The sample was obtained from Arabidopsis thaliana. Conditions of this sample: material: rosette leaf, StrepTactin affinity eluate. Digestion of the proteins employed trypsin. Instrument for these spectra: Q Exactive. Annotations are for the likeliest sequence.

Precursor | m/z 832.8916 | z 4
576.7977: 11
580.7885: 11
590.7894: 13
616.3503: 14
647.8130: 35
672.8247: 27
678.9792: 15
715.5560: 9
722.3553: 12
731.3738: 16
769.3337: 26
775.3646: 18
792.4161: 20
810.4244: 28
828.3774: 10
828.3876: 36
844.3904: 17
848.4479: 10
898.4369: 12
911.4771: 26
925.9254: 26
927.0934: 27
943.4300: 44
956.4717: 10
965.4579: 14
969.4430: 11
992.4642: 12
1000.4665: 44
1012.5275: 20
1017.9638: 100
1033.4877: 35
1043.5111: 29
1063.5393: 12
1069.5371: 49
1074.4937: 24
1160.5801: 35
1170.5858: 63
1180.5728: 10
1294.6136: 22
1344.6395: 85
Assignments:
y5 616.35
y7 810.42
y8 911.48
y9 1012.53
y10 1069.54
y11 1170.59
y12 1344.64
y12^2+ 672.82
y13^2+ 722.36
y15^2+ 844.39
y16^2+ 925.93
y17^2+ 969.44
y18^2+ 1017.96
y18^3+ 678.98
y25^3+ 927.09
y27^3+ 1000.47
y28^3+ 1033.49
y28^4+ 775.36
b10 1043.51
b11 1180.57
b11^2+ 590.79
b12 1294.61
b12^2+ 647.81
b17^2+ 943.43
y7-H2O 792.42
y11-H2O^2+ 576.80
p-H2O^4+ 828.39
Putative peptide: TEVGYSHGIVHNPSYEDVC(pam)TGTTGHNEVVR 90%
Formula: C141H214N42O50S
Precursor mass error: +4.8 ppm
Bond coverage: 17 of 29
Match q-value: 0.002